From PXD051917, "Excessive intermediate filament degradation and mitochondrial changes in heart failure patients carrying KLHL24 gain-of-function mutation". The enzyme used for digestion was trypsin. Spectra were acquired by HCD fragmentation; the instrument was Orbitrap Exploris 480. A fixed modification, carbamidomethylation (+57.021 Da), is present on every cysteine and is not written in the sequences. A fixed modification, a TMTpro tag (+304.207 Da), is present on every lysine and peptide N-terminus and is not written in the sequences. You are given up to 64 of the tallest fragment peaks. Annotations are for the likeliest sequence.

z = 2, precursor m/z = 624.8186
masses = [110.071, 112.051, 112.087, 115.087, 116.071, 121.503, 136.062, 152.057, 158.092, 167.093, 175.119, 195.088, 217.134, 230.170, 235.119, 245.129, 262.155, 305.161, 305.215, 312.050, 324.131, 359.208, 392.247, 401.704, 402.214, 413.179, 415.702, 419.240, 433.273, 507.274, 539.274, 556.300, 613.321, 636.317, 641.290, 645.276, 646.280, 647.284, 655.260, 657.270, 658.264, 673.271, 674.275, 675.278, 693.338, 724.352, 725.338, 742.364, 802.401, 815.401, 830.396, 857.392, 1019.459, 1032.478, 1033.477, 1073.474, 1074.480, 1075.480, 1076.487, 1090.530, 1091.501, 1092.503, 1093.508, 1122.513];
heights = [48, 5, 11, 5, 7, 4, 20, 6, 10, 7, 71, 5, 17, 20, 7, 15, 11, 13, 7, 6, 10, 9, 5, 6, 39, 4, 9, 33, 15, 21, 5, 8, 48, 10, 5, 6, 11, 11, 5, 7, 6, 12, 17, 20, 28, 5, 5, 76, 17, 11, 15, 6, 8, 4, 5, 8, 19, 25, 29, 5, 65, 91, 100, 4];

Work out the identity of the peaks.
175.12 (y1 +R) | 419.24 (y3 +PF) | 556.30 (y4 +H) | 613.32 (y5 +G) | 742.36 (y6 +E) | 857.39 (y7 +D) | 392.25 (b1 +S) | 507.27 (b2 +D) | 636.32 (b3 +E) | 693.34 (b4 +G) | 830.40 (b5 +H) | 415.70 (b5++) | 158.09 (y1-NH3) | 305.16 (y2-NH3) | 402.21 (y3-NH3) | 539.27 (y4-NH3) | 724.35 (y6-H2O) | 725.34 (y6-NH3) | 802.40 (a5) | 324.13 (EGH internal) | 110.07 (immonium H) | 112.09 (immonium R-NH3) | 305.22 (whole tag)

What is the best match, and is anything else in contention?
- SDEGHPFR: 99%

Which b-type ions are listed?
b1, b2, b3, b4 and b5.

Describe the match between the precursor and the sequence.
m/z (calc) = 624.8182; error = +0.6 ppm.

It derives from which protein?
Reticulon-4 (RTN4, Q9NQC3), residues 1067 to 1074.